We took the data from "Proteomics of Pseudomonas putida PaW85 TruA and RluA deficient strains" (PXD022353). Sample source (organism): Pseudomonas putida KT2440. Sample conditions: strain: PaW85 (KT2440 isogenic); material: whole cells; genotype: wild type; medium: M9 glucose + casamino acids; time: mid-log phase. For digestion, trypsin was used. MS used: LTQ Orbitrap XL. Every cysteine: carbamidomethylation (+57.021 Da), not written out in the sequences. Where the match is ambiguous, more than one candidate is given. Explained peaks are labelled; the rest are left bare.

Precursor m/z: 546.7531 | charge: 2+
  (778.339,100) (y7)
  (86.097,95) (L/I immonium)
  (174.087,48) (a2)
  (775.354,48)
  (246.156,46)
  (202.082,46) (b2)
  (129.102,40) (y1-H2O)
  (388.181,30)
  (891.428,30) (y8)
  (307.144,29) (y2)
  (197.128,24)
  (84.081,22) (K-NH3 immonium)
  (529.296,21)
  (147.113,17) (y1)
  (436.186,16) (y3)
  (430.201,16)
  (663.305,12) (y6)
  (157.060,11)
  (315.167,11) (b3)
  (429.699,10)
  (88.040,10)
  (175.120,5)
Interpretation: NSLN[Deamidated]GAVECK
ID confidence: 99%
Modifications: deamidation on N4; Calculated monoisotopic mass: 1091.4917 Da; Precursor mass error: -0.1 ppm; Explained intensity: 68%; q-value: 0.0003; Organism: Pseudomonas putida